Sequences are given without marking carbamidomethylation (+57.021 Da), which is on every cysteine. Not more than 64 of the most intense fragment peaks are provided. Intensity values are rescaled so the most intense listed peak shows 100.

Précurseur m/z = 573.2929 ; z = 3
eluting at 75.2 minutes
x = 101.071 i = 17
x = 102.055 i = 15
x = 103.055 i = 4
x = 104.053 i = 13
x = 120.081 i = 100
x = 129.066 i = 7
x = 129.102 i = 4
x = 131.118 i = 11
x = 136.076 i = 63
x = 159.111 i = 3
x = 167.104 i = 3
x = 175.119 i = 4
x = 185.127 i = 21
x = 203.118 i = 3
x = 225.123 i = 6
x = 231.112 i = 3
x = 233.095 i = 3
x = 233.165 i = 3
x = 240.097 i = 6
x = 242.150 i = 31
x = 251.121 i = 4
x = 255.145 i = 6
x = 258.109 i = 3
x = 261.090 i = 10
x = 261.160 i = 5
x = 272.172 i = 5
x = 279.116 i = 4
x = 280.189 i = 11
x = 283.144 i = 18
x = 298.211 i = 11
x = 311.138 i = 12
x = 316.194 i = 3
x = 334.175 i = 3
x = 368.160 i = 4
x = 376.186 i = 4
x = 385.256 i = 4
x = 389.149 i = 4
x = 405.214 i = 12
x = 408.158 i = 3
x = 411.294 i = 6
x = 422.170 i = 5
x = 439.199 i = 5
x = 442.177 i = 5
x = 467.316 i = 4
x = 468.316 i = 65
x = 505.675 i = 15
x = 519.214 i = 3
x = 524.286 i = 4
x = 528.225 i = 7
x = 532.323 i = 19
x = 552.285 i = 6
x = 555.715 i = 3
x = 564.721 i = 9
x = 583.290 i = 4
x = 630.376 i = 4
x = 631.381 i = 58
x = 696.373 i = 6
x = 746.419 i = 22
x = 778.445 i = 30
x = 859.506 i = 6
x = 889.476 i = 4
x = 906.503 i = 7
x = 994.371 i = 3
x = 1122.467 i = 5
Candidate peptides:
1. LQYFMEQFYGIIR[+10.0083] (99%)
Modified residues: a heavy SILAC label on R13 | Precursor error: -0.3 ppm | Explained intensity: 74% | Protein match: DNA-dependent protein kinase catalytic subunit (PRKDC, P78527) | Taxon: Homo sapiens | Precursor neutral mass: 1716.857 Da
Fragment ions: 120.081 -> imm F; 468.316 -> y4; 136.076 -> imm Y; 631.381 -> y5; 242.150 -> b2; 778.445 -> y6; 185.127 -> y1; 283.144 -> int. YF-CO; 101.071 -> imm Q; 102.055 -> imm E; 104.053 -> imm M; 311.138 -> int. YF; 405.214 -> b3; 298.211 -> y2; 261.090 -> int. ME; 906.503 -> y7; 240.097 -> int. EQ-H2O; 225.123 -> b2-NH3; 411.294 -> y3; 552.285 -> b4; 439.199 -> int. QYF; 442.177 -> int. YFM; 368.160 -> int. FYG; 389.149 -> int. MEQ; 524.286 -> a4; 251.121 -> int. FM-CO; 279.116 -> int. FM; 889.476 -> y7-NH3; 334.175 -> int. YGI; 258.109 -> int. EQ; 316.194 -> y5++; 408.158 -> int. FME; 233.095 -> int. ME-CO

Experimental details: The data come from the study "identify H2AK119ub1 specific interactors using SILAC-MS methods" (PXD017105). The sample material stems from Homo sapiens. SILAC-labelled 293T nuclear extract; pull-down with biotinylated H2A or H2AK119ub1 mononucleosomes on streptavidin beads; light and heavy eluates combined, in-gel digested; nano-LC-MS/MS on Easy nLC 1000 with Q Exactive. Experimental condition: strain: HEK293T; material: nuclear extract pull-down; extract: mononucleosome pull-down, in-gel digest; bait: H2AK119ub1 mononucleosome and unmodified H2A mononucleosome mixed. Proteins were cut into peptides with trypsin. How were the spectra acquired? On Q Exactive, using HCD.